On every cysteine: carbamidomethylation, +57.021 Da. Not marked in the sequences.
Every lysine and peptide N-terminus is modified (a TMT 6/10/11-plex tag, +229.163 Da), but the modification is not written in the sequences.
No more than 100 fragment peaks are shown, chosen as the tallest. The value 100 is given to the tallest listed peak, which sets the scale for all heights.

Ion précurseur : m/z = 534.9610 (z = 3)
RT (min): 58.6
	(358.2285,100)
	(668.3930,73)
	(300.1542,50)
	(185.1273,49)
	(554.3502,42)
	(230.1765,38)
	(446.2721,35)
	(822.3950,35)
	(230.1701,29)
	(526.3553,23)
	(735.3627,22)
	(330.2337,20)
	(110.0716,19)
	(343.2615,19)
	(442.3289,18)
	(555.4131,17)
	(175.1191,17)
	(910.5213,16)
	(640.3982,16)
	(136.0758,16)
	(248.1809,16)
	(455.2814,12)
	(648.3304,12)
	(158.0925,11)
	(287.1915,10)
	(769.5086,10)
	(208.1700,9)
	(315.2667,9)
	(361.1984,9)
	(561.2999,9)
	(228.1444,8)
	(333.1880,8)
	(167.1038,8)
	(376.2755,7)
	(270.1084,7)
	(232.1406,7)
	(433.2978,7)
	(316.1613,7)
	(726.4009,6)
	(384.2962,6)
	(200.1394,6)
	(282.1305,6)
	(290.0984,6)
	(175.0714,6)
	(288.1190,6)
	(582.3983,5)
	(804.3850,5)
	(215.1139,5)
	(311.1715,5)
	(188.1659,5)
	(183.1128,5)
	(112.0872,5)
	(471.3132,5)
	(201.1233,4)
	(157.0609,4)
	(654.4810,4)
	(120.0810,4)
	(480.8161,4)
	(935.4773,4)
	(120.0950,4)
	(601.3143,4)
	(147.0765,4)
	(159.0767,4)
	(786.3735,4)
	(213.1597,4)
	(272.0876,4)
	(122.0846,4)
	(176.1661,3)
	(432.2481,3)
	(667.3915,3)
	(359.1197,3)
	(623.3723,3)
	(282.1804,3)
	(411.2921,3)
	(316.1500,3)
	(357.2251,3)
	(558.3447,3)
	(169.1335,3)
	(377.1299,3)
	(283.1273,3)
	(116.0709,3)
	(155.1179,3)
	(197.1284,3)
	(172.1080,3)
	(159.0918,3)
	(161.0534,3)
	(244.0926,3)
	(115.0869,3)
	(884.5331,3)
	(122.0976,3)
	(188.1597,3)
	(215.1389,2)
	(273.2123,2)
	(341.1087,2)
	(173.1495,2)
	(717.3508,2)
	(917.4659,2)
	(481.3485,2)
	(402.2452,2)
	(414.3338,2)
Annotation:
y1 175.1191
y2 232.1406
y3 333.1880
y4 446.2721
y5 561.2999
y6 648.3304
y7 735.3627
y8 822.3950
y9 935.4773
b1 287.1915
b2 358.2285
b3 455.2814
b4 554.3502
b5 668.3930
y1-NH3 158.0925
y2-NH3 215.1139
y3-NH3 316.1613
y7-H2O 717.3508
y8-H2O 804.3850
y9-H2O 917.4659
a2 330.2337
a4 526.3553
a5 640.3982
internal SS-CO 147.0765
internal SS-H2O 157.0609
internal TG 159.0767
internal PV-CO 169.1335
internal SS 175.0714
internal IS-H2O 183.1128
internal PV 197.1284
internal IS 201.1233
internal LT 215.1389
internal SSD-H2O 272.0876
internal SSD 290.0984
internal PVN 311.1715
internal SDL 316.1500
internal SSSD 377.1299
Imm-R-NH3 112.0872
whole tag 230.1701
Peptide candidates:
* GAPVNISSSDLTGR: 0.99
Elemental formula: C64[13C]4H116N19[15N]O24 | Calculated mass: 1601.8576 Da | Precursor mass error: +2.2 ppm | Share of listed intensity explained: 54% | Bonds covered: 13 of 13 | Species: Homo sapiens | Order not shown by the fragments: none

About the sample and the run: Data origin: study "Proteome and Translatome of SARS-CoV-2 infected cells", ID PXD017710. The sample is from Homo sapiens. The sample: run type: fraction series; material: cells; fraction: 4. Digestion: trypsin. Peptides were fragmented with HCD and the spectra were recorded on Q Exactive HF.